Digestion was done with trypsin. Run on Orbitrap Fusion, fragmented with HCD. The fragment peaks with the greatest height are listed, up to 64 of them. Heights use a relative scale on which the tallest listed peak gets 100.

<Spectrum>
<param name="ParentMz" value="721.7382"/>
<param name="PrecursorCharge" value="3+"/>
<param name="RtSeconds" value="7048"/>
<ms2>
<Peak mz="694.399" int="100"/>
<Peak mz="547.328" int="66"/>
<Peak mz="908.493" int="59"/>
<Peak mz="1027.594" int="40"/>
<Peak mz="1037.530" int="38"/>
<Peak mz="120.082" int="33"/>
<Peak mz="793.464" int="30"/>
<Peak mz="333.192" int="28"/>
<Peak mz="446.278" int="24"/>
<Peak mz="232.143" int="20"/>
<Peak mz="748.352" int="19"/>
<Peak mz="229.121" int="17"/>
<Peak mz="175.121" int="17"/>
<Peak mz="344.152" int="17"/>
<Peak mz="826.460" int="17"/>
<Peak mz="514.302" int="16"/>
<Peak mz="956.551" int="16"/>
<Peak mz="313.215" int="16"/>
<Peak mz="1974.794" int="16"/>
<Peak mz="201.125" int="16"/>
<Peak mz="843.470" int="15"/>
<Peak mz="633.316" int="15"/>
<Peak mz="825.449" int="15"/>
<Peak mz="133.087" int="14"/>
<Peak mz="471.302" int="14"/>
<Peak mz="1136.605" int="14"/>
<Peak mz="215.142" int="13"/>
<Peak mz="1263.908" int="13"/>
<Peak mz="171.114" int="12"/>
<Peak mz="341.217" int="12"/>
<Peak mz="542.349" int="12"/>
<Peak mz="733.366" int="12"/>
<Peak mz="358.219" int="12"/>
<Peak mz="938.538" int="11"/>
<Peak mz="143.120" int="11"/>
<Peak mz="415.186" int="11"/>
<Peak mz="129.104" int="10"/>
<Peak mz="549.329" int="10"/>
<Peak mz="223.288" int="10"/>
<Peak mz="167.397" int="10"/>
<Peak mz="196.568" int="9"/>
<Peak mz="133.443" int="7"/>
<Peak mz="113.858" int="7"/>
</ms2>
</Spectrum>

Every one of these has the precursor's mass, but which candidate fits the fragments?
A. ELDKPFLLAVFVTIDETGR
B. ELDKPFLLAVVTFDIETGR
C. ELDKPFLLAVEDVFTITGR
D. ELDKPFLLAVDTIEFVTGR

(C)
Ion matches (b and y): 9 for A, 9 for B, 14 for C and 9 for D.

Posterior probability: 99%
Peaks accounted for:
175.121: y1
232.143: y2
333.192: y3
446.278: y4
547.328: y5
694.399: y6
793.464: y7
908.493: y8
1037.530: y9
1136.605: y10
843.470: b7
956.551: b8
1027.594: b9
514.302: b9++
825.449: b7-H2O
938.538: b8-H2O
215.142: a2
143.120: AV-CO internal
171.114: AV internal
201.125: LD-CO internal
229.121: LD internal
358.219: PFL internal
415.186: AVED internal
471.302: PFLL internal
120.082: imm. F